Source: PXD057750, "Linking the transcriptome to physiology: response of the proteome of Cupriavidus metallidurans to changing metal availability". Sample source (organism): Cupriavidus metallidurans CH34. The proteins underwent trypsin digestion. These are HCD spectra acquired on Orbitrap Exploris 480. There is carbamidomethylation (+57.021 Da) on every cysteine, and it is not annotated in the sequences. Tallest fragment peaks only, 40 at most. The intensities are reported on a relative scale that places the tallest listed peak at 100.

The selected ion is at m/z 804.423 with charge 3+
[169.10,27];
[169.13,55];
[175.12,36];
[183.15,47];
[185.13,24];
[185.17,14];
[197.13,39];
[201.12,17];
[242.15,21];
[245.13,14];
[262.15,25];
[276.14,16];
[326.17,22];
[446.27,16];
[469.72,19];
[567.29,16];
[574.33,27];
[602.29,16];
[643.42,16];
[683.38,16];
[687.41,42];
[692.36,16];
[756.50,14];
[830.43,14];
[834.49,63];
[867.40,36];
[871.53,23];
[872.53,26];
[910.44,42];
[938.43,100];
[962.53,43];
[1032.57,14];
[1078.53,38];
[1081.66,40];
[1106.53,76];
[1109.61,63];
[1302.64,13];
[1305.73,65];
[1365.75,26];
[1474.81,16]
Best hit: RPPTN(+0.98)GADGAPAPVFQFLQAISR
Match confidence: highly likely, 95%
Formula: C108H167N31O32
Monoisotopic mass: 2410.2393 Da
Explained intensity: 76%
Bonds covered: 13 of 22
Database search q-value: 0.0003
Species: Cupriavidus metallidurans
Precursor neutral mass: 2410.247 Da
Order not fixed by the main ion series: R1-N5, G6-G9, P11-A12, A20-I21
Marked peaks: y1 175.12, y2 262.15, y4 446.27, y5 574.33, y6 687.41, y7 834.49, y8 962.53, y9 1109.61, y11 1305.73, b5 567.29, b9 867.40, b10 938.43, b10(2+) 469.72, b12 1106.53, b13(2+) 602.29, b14 1302.64, y2-NH3 245.13, a10 910.44, a12 1078.53, internal-AP 169.10, internal-PV-CO 169.13, internal-AI 185.13, internal-PV 197.13, internal-IS 201.12, internal-LQ 242.15, internal-FQ 276.14